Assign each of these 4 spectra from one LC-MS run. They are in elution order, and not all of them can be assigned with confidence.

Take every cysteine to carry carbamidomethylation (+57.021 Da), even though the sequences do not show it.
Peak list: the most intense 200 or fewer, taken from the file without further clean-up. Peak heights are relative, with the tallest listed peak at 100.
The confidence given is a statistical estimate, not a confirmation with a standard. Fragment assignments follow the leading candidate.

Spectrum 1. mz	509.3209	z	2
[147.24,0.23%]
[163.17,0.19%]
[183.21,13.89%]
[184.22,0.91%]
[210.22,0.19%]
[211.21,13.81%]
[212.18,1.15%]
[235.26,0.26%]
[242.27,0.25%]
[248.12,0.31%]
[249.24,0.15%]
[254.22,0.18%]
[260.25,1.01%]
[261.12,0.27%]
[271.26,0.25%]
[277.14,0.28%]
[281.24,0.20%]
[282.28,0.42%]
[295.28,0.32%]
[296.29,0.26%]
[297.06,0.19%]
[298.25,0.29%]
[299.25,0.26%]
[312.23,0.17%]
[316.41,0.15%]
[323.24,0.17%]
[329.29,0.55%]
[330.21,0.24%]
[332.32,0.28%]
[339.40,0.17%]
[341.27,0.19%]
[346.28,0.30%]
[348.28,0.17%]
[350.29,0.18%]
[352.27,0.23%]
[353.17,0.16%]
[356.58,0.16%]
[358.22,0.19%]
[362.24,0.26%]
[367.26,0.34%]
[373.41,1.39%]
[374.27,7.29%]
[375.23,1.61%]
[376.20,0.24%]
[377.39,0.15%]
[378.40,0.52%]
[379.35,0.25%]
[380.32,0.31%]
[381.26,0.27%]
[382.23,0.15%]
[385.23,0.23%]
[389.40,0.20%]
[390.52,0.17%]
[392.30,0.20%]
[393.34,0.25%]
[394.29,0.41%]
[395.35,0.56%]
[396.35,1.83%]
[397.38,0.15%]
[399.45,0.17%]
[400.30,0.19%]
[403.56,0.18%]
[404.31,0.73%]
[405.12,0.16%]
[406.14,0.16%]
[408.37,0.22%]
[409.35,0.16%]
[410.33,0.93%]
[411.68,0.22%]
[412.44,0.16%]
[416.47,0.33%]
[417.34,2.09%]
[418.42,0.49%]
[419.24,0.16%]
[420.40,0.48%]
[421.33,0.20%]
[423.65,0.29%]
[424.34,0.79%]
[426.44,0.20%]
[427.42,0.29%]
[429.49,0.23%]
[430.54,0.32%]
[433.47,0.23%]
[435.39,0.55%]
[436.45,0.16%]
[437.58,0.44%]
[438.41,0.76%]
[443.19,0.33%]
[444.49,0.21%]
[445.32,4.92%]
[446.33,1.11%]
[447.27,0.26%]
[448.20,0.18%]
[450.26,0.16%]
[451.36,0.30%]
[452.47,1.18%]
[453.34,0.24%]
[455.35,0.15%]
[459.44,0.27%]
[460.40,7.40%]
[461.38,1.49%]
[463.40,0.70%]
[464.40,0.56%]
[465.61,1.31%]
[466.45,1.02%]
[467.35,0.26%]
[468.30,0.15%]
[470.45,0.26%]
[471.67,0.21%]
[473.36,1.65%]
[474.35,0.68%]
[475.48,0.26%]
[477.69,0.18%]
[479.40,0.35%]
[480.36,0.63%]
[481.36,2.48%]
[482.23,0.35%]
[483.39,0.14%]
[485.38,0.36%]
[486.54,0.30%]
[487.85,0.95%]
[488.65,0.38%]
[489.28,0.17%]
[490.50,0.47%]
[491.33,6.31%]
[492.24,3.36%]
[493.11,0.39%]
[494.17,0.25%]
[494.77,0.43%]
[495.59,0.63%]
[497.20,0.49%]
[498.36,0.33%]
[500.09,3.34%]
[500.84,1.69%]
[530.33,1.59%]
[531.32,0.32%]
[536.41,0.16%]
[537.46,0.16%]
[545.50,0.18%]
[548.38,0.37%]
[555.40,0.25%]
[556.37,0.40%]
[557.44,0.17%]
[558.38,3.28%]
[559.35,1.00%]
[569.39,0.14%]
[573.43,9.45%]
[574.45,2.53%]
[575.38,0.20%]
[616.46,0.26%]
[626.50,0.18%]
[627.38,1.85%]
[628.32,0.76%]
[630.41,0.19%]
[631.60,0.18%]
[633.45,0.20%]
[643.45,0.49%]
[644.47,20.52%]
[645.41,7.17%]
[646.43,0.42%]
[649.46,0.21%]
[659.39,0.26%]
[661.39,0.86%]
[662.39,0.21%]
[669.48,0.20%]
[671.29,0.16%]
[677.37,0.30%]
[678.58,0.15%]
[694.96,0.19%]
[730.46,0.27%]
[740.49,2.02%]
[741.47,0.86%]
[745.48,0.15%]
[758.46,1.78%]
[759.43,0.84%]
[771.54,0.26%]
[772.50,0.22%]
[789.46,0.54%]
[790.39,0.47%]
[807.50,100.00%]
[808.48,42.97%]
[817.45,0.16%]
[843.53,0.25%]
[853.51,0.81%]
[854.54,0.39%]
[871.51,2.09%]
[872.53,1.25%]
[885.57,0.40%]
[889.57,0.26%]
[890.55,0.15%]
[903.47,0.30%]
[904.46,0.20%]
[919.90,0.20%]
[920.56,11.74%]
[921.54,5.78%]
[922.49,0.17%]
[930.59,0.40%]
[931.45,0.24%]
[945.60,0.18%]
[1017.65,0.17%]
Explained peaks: y4 at 460.40 | y5 at 573.43 | y6 at 644.47 | y7 at 807.50 | y8 at 920.56 | b2 at 211.21 | b3 at 374.27 | b4 at 445.32 | b5 at 558.38 | b6 at 645.41 | b8 at 871.51 | b7-H2O at 740.49 | a2 at 183.21 | a4 at 417.34 | b3 isotope at 375.23 | b4 isotope at 446.33 | y4 isotope at 461.38 | b5 isotope at 559.35 | y5 isotope at 574.45 | b6 isotope at 646.43 | b7-H2O isotope at 741.47 | y7 isotope at 808.48 | b8 isotope at 872.53 | y8 isotope at 921.54
Possible identities: {"PLYALSLLK": "almost certain"}
Mods: none
Precursor mass error: +0.2 ppm
Precursor neutral mass: 1016.627 Da

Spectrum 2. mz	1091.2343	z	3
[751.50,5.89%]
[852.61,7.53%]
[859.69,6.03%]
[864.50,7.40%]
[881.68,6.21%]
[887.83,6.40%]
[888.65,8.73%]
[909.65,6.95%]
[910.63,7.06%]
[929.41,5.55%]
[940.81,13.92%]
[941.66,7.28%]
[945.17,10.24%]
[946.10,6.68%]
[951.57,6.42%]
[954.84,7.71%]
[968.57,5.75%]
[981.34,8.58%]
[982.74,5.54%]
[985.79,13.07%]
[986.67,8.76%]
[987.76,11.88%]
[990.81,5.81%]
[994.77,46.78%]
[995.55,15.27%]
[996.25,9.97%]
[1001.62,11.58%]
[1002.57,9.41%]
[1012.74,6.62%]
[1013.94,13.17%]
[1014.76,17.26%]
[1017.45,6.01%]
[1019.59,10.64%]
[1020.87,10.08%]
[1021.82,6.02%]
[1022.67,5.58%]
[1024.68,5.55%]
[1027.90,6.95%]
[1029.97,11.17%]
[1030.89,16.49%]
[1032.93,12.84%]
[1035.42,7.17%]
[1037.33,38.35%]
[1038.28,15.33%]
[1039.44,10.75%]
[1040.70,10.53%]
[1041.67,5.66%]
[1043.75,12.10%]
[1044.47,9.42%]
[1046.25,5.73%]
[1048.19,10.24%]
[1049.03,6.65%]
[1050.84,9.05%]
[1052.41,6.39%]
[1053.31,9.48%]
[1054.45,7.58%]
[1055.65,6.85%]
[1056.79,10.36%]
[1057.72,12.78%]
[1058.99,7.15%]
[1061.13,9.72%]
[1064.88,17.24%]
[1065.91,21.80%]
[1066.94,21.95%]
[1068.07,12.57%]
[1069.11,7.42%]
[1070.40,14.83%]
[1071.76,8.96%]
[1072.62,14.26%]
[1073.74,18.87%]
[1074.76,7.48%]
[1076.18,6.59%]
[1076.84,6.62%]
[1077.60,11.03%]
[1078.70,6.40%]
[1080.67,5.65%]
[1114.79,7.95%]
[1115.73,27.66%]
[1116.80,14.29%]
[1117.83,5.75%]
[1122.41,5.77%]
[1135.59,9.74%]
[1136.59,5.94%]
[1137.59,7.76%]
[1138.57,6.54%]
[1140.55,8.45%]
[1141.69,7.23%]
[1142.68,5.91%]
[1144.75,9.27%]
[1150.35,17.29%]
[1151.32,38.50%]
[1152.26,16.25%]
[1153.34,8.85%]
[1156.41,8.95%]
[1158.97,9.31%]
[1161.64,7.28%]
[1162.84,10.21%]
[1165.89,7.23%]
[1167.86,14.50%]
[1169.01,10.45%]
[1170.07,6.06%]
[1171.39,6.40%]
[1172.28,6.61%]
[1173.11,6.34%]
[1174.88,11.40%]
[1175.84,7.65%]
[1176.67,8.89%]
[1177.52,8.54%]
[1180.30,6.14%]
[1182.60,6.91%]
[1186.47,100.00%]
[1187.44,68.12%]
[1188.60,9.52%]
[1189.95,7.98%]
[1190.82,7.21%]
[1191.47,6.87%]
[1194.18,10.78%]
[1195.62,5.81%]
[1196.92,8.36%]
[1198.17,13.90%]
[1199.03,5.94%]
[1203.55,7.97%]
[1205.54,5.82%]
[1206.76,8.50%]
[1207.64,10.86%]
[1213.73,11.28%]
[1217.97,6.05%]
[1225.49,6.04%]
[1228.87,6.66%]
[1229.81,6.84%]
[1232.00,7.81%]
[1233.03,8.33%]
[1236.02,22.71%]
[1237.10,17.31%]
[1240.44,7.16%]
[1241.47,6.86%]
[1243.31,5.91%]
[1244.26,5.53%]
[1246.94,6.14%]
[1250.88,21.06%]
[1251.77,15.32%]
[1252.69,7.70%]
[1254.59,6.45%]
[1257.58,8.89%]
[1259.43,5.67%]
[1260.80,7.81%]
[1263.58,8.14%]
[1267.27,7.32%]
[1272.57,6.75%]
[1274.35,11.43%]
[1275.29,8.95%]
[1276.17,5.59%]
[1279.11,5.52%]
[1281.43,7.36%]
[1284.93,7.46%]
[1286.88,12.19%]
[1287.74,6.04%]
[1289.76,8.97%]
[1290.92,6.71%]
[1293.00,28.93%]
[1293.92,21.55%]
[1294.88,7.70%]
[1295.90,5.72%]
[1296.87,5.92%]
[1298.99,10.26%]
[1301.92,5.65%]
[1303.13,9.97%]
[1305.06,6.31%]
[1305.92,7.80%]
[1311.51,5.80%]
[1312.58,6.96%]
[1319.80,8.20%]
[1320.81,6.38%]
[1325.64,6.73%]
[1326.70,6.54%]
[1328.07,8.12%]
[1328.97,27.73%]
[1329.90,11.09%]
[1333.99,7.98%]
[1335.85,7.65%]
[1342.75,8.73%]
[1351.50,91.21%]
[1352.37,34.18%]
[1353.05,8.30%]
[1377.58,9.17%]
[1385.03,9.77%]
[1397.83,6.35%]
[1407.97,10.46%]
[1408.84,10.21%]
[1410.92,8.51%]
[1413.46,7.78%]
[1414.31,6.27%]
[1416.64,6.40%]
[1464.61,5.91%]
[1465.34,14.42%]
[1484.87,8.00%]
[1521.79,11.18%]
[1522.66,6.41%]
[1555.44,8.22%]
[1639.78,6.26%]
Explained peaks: y7 at 864.50 | y8 at 1001.62 | y10 at 1213.73 | y17++ at 981.34 | y22++ at 1274.35 | y24++ at 1351.50 | y25++ at 1407.97 | b15 at 1639.78 | b21++ at 1135.59 | y13 or b27++ at 1484.87 | y8 isotope at 1002.57
Possible identities: {"TKINLPGSSPWETLDFGDVVLHLFTAEQR with an M+1 precursor": "about even", "TKINLPGSSPWETLDFGDVVLHLFTAEQ[Deamidated]R": "less likely"}
A deamidated peptide is hard to tell from a heavier isotope of the unmodified one.
Precursor neutral mass: 3270.681 Da (M+1 peak)

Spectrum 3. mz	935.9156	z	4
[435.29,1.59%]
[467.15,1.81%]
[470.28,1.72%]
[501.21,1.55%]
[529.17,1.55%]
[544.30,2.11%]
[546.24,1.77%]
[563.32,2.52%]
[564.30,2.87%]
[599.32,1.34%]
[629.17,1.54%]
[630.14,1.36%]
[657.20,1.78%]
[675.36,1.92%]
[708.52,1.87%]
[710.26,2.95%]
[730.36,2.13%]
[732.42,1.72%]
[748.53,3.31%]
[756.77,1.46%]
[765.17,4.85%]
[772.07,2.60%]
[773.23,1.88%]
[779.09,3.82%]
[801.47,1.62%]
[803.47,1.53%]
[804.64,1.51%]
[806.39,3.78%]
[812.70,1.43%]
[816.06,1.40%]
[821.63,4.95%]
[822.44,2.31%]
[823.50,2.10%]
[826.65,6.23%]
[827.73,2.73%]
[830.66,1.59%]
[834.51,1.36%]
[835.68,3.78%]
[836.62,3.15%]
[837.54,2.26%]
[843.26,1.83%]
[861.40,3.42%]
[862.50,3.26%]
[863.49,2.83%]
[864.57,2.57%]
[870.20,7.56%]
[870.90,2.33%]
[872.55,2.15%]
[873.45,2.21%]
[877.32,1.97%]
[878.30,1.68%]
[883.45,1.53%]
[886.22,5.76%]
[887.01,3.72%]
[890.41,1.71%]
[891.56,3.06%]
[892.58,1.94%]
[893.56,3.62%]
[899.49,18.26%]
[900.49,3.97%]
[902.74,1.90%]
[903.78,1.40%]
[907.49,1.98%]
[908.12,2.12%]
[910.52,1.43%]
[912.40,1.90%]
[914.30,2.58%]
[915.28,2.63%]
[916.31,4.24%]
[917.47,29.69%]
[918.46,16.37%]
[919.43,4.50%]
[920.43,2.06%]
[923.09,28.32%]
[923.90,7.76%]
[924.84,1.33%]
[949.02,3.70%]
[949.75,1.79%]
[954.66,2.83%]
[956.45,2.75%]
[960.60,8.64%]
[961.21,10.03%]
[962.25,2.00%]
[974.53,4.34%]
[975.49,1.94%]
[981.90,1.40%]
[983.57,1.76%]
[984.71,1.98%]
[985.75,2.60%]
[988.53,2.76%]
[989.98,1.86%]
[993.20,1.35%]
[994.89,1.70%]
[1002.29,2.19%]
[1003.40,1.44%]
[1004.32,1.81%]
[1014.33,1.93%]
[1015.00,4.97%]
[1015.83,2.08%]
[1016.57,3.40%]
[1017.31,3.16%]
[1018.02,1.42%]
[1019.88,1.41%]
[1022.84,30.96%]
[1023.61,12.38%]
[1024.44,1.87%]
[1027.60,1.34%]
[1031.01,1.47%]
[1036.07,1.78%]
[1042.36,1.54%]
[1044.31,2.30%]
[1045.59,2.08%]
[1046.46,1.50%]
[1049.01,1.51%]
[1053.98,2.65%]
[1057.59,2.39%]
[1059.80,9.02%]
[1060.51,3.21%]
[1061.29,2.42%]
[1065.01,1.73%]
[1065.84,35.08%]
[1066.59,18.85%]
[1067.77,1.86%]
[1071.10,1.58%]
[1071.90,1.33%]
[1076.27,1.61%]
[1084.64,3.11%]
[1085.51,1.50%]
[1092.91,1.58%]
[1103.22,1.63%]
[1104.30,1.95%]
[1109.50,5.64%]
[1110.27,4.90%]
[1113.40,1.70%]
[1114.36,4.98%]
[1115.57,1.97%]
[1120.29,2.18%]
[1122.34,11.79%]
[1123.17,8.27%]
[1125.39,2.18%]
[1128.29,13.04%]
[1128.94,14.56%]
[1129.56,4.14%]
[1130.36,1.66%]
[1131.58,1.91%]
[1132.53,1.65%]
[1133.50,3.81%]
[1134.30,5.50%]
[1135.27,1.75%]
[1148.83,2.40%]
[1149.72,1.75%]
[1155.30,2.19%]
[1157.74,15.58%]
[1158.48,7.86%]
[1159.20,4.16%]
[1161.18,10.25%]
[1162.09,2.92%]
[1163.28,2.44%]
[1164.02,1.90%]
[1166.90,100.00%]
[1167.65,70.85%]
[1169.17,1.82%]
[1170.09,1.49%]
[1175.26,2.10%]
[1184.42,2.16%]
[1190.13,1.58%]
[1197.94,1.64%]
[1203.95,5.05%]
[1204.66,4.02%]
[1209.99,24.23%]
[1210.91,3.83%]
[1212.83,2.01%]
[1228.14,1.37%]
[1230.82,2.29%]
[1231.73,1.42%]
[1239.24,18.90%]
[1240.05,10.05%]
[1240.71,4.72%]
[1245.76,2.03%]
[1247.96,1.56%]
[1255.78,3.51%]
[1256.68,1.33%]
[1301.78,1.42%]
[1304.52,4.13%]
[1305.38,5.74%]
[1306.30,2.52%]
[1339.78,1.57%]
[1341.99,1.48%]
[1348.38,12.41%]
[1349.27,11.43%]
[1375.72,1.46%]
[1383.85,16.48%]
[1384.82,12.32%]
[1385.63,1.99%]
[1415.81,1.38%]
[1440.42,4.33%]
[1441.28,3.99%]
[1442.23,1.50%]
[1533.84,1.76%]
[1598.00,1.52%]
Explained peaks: y6 at 873.45 | y7 at 988.53 | y8 at 1125.39 | y18++ at 1157.74 | y19++ at 1239.24 | y21++ at 1348.38 | y21+++ at 899.49 | y22++ at 1383.85 | y23+++ at 960.60 | y24+++ at 1022.84 | y25+++ at 1065.84 | y27+++ at 1128.29 | y28+++ at 1166.90 | b7 at 861.40 | b8 at 974.53 | b9 at 1045.59 | b20++ at 1161.18 | y17++ or y27-H2O+++ at 1122.34 | b8 isotope at 975.49 | b9 isotope at 1046.46
Possible identities: {"IEDGMEWLASMYANTMNIIHYMHDKYDYER with an M+1 precursor": "highly likely"}
Mods: none
Precursor neutral mass: 3739.633 Da (M+1 peak)

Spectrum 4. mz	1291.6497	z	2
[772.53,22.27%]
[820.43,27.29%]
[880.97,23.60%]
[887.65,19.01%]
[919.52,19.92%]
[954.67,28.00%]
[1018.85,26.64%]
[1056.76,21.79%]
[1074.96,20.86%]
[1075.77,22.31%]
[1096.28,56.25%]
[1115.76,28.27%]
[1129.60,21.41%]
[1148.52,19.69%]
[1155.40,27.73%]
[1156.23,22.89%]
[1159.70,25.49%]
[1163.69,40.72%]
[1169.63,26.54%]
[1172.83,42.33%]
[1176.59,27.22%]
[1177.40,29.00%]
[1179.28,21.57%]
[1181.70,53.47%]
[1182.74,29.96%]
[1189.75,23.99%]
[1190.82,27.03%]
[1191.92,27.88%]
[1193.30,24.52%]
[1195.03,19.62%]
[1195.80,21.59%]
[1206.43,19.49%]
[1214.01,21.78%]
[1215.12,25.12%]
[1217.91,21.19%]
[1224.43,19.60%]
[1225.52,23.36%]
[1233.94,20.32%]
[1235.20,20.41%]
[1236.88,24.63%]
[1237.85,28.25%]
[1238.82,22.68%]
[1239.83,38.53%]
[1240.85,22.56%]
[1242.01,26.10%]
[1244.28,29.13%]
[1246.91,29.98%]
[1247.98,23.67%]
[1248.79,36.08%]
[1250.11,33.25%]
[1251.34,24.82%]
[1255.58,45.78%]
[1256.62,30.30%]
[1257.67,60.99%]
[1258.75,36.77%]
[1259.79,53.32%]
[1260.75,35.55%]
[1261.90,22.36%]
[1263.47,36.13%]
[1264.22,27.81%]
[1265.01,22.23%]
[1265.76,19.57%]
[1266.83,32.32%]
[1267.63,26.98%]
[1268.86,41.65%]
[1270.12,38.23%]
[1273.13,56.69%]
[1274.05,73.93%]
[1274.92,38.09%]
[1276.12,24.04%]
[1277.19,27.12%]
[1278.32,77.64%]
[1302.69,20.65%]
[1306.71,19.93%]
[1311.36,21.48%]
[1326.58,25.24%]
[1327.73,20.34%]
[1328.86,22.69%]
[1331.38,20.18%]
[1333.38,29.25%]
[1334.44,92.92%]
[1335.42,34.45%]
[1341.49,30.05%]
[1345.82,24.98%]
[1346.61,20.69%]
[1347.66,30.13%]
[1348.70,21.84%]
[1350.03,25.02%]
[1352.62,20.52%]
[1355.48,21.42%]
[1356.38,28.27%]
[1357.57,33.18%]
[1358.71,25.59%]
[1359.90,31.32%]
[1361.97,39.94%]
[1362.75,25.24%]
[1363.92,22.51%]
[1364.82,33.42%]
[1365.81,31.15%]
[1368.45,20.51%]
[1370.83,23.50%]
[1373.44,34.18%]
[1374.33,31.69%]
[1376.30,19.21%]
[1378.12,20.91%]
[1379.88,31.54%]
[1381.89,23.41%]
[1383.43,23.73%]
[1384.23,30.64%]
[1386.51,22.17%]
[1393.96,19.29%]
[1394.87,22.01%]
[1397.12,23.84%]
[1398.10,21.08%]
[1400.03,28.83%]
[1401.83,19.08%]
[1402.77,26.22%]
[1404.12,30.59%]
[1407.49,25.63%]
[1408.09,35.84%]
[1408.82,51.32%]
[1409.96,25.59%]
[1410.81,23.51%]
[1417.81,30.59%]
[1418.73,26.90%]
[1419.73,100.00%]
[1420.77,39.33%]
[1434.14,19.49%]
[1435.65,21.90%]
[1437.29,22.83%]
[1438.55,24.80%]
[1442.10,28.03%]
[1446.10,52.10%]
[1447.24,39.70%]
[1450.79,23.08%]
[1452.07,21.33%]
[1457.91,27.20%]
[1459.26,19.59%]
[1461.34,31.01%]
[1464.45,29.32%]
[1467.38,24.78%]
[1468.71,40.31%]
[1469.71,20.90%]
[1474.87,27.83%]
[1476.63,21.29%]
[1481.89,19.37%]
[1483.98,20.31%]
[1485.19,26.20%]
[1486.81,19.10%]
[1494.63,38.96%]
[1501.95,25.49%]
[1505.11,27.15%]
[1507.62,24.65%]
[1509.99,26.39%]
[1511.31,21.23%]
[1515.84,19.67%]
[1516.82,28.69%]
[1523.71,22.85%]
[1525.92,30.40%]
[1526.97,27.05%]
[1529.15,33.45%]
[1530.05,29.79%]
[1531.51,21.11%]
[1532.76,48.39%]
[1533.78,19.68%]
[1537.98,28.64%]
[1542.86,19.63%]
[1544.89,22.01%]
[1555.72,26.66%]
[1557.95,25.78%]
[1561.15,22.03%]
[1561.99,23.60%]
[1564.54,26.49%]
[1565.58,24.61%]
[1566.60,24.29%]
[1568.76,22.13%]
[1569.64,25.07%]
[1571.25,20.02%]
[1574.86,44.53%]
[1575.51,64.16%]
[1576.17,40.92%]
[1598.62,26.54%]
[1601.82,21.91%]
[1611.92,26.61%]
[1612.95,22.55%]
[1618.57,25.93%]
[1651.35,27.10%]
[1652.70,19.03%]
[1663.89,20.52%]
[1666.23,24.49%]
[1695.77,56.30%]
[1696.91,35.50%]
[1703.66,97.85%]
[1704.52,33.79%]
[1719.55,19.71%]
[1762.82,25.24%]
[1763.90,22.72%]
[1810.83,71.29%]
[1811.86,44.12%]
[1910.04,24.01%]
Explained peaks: y7 at 820.43 | y8 at 919.52 | y10 at 1115.76 | y11 at 1172.83 | y12 at 1259.79 | y13 at 1419.73 | y14 at 1532.76 | y15 at 1695.77 | y16 at 1810.83 | y17 at 1910.04 | y20++ at 1096.28 | b7 at 772.53 | b8 at 887.65 | b10 at 1163.69 | b15 at 1663.89 | b16 at 1762.82 | y12 isotope at 1260.75 | y13 isotope at 1420.77 | y14 isotope at 1533.78 | y15 isotope at 1696.91 | b16 isotope at 1763.90 | y16 isotope at 1811.86
Possible identities: {"PFFPALVDYICSGPVVAMVWEGK": "highly likely"}
Mods: only the fixed ones
Precursor mass error: +3.8 ppm
Precursor neutral mass: 2581.285 Da

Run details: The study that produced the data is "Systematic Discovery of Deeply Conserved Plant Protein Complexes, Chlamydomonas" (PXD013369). The biological source of the sample is Chlamydomonas reinhardtii. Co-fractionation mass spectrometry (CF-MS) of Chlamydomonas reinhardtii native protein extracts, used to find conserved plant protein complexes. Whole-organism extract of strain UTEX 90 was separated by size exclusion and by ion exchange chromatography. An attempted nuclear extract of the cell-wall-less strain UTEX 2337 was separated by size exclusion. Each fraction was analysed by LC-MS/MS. Sample details: run type: fraction series; material: whole cells; fraction: 50. The proteins were cleaved with trypsin. The peptide ions were fragmented by CID. Expect fragment mass errors of up to 0.5 m/z.